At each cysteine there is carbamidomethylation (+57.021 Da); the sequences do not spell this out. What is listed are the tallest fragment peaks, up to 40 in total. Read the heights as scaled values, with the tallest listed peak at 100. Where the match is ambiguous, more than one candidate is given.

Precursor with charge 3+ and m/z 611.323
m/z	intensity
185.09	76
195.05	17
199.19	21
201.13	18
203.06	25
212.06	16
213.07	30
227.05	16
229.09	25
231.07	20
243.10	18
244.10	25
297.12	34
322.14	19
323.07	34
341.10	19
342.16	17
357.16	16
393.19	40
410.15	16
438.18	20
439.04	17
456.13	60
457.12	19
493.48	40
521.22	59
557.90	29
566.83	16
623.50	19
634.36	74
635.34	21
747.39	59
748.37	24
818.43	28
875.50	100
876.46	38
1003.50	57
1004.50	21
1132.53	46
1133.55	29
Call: ETQDLIEQGALLQAHR(+10)
Confidence in the match: 0.99
Modified residues: a heavy SILAC label on R16
Theoretical neutral mass: 1830.9463 Da
Intensity explained: 73%
Bonds covered: 12 of 15
Order taken from the database: E1-T2, Q3-L5
Fragment assignments:
mz,ion
185.09,y1
322.14,y2
393.19,y3
521.22,y4
634.36,y5
747.39,y6
818.43,y7
875.50,y8
438.18,y8²⁺
1003.50,y9
1132.53,y10
566.83,y10²⁺
623.50,y11²⁺
231.07,b2
557.90,y10-H2O²⁺
213.07,b2-H2O
341.10,b3-H2O
456.13,b4-H2O
203.06,a2
635.34,y5 isotope
748.37,y6 isotope
876.46,y8 isotope
1004.50,y9 isotope
1133.55,y10 isotope

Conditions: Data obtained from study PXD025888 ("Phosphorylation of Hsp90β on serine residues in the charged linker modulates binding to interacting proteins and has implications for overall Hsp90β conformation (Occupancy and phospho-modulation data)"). The sample was sourced from Homo sapiens. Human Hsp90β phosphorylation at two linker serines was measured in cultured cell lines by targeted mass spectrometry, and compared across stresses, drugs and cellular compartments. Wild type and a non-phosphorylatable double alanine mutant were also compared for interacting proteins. The spectra were recorded on Orbitrap Fusion. Fragment masses are of low resolution, good to about 0.5 m/z.